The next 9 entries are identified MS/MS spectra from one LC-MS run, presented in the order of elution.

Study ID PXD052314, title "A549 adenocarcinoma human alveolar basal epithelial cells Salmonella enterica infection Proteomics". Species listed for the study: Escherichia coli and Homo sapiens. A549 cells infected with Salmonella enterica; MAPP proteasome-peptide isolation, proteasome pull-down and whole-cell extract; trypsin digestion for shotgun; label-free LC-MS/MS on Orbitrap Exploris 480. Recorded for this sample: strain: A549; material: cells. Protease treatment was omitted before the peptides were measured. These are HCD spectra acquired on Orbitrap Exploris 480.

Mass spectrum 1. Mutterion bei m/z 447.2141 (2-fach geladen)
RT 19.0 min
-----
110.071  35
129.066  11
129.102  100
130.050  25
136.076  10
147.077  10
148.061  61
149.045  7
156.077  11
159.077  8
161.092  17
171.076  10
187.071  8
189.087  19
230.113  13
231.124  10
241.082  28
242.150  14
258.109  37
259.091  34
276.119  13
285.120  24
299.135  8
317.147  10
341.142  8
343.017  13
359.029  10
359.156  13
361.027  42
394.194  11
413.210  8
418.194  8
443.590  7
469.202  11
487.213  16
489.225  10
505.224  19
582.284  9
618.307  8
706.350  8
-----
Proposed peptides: {"TSSTQLQE": 0.99}
Elemental formula: C35H60N10O17; Intensity explained: 40%; Cleavages seen: 5 of 7
What each peak is:
130.050  y1-H2O
148.061  y1
161.092  a2
171.076  b2-H2O
189.087  b2
258.109  b3-H2O
259.091  y2-NH3
276.119  b3
299.135  int. STQ-H2O
317.147  int. STQ
359.156  b4-H2O
487.213  b5-H2O
505.224  b5
618.307  b6

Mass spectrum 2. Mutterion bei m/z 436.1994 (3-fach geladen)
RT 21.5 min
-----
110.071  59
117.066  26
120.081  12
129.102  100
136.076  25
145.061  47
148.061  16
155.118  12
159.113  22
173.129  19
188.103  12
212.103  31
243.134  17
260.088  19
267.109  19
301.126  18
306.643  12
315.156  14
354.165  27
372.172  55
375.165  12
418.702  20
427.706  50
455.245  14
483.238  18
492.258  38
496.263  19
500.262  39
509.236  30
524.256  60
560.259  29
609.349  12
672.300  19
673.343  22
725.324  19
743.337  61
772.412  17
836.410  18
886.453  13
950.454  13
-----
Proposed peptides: {"SGDPNYLHRM[Oxidation]T": 0.99}
Elemental formula: C54H83N17O19S; Intensity explained: 43%; Cleavages seen: 7 of 10
What each peak is:
110.071  immonium H
117.066  a2
136.076  immonium Y
145.061  b2
212.103  y3²⁺
260.088  b3
375.165  int. PNY
492.258  y8-CH4SO²⁺
496.263  y4-CH4SO
524.256  y8²⁺
560.259  y4
609.349  y5-CH4SO
673.343  y5
772.412  y6-CH4SO
836.410  y6
886.453  y7-CH4SO
950.454  y7

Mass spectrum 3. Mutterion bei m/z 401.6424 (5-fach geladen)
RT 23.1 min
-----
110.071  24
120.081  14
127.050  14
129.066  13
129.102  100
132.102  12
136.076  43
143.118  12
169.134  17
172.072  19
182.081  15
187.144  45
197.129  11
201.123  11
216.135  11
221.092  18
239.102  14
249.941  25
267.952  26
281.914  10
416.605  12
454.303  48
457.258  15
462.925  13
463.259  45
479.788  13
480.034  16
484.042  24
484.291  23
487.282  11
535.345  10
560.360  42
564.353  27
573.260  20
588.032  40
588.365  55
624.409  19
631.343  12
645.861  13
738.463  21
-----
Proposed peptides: {"AGNASKDLKVKRITPRHL": 0.99}
Elemental formula: C87H154N30O24; Intensity explained: 35%; Cleavages seen: 9 of 17
What each peak is:
110.071  immonium H
129.066  b2
132.102  y1
416.605  y10³⁺
454.303  y11³⁺
535.345  y13³⁺
560.360  y9²⁺
564.353  y14³⁺
588.032  y15³⁺
588.365  y15³⁺ isotope
624.409  y10²⁺
738.463  y12²⁺

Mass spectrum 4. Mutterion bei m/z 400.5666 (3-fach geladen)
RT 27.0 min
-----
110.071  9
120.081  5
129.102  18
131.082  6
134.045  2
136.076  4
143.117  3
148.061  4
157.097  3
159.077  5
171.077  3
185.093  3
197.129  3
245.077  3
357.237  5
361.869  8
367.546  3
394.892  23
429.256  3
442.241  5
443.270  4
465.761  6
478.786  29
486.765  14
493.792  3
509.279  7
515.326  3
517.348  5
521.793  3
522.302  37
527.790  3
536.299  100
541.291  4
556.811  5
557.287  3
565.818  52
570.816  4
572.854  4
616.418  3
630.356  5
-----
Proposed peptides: {"KDAVRDGLRAV": 0.99}
Elemental formula: C50H90N18O16; Intensity explained: 42%; Cleavages seen: 5 of 10
What each peak is:
394.892  parent-NH3³⁺
442.241  int. DAVR
443.270  y8²⁺
478.786  y9²⁺
515.326  y5
527.790  y10-NH3²⁺
536.299  y10²⁺
630.356  y6

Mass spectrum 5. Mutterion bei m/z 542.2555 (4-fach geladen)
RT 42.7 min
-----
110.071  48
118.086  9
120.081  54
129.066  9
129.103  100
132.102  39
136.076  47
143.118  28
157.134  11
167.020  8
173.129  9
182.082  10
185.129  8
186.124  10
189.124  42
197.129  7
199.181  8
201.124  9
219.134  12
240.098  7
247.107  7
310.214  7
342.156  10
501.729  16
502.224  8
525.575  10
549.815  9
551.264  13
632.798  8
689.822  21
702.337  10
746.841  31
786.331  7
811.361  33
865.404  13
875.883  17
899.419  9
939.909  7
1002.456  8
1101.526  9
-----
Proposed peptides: {"GFHHIDSAHVYNNEEQVGL": 0.99}
Elemental formula: C95H136N28O31; Intensity explained: 57%; Cleavages seen: 12 of 18
What each peak is:
110.071  immonium H
120.081  immonium F
132.102  y1
136.076  immonium Y
189.124  y2
342.156  b3
501.729  b9²⁺
551.264  b10²⁺
632.798  b11²⁺
689.822  b12²⁺
746.841  b13²⁺
811.361  b14²⁺
865.404  b8
875.883  b15²⁺
939.909  b16²⁺
1002.456  b9
1101.526  b10

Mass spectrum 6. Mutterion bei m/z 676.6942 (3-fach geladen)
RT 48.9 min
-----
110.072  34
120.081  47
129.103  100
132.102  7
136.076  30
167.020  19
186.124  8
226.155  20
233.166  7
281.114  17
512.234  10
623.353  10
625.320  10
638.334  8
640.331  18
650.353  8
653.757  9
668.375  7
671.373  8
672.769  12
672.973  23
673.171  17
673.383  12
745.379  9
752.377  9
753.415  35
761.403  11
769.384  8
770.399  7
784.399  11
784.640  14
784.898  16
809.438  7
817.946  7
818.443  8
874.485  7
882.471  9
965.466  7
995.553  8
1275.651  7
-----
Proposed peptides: {"KPGEEVIPKDENGKILFD": 0.90}
Elemental formula: C91H146N22O30; Intensity explained: 33%; Cleavages seen: 6 of 17
What each peak is:
120.081  immonium F
226.155  b2
281.114  y2
512.234  int. PGEEV
625.320  int. PGEEVI
638.334  y11²⁺
640.331  b6
753.415  b7
761.403  b14²⁺
817.946  b15²⁺
818.443  b15²⁺ isotope
874.485  b16²⁺
1275.651  y11

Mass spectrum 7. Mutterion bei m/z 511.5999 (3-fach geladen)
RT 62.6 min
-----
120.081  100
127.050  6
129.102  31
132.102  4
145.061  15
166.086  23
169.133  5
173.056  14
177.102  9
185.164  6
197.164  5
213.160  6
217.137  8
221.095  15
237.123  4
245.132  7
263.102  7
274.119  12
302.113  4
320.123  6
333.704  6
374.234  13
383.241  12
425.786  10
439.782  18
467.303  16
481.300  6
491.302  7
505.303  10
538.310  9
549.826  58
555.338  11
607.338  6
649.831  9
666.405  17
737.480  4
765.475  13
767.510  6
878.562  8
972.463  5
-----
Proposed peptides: {"DGFDPRGNIKVLMA": 0.90}
Elemental formula: C67H109N19O20S; Intensity explained: 53%; Cleavages seen: 4 of 13
What each peak is:
120.081  immonium F
145.061  a2
173.056  b2
185.164  int. VL-CO
213.160  int. VL
217.137  int. LM-CO
221.095  y2
245.132  int. LM
263.102  int. FD
302.113  b3-H2O
320.123  b3
538.310  int. PRGNI
549.826  y10²⁺
607.338  y11²⁺
666.405  int. PRGNIK

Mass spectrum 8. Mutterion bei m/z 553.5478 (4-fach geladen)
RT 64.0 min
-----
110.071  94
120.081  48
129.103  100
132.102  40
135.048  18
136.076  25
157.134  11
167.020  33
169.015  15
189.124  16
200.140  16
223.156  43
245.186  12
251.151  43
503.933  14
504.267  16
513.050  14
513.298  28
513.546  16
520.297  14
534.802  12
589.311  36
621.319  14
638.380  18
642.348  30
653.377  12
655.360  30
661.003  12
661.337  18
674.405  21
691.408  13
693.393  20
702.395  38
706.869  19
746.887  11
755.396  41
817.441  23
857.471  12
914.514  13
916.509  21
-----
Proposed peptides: {"FRDGLLPENTFIVGYARSR": 0.90}
Elemental formula: C100H155N29O28; Intensity explained: 28%; Cleavages seen: 5 of 18
What each peak is:
120.081  immonium F
136.076  immonium Y
503.933  y13³⁺
504.267  y13³⁺ isotope
534.802  y9²⁺
589.311  b5
642.348  y11²⁺
702.395  b6
706.869  y12²⁺
746.887  y13-NH3²⁺
755.396  y13²⁺

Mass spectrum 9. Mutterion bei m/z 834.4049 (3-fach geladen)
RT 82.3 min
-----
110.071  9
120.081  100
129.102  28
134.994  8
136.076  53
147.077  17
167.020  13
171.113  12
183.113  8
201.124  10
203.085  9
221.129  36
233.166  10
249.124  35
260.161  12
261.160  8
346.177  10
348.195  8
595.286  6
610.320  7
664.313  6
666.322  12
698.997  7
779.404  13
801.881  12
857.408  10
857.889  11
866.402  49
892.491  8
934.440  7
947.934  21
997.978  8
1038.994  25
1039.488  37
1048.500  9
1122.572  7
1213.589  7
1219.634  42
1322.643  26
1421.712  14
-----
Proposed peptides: {"DLDRNKDQEVNFQEYVTFLGA": 0.90}
Elemental formula: C110H165N29O38; Intensity explained: 66%; Cleavages seen: 8 of 20
What each peak is:
120.081  immonium F
136.076  immonium Y
147.077  y2
171.113  int. LG
201.124  a2
221.129  int. TF-CO
233.166  int. FL-CO
249.124  int. TF
260.161  y3
261.160  int. FL
348.195  int. VTF
664.313  b11²⁺
801.881  b13²⁺
857.408  b7
857.889  b14-NH3²⁺
866.402  b14²⁺
947.934  b15²⁺
1038.994  b17-H2O²⁺
1039.488  b17-H2O²⁺ isotope
1213.589  b10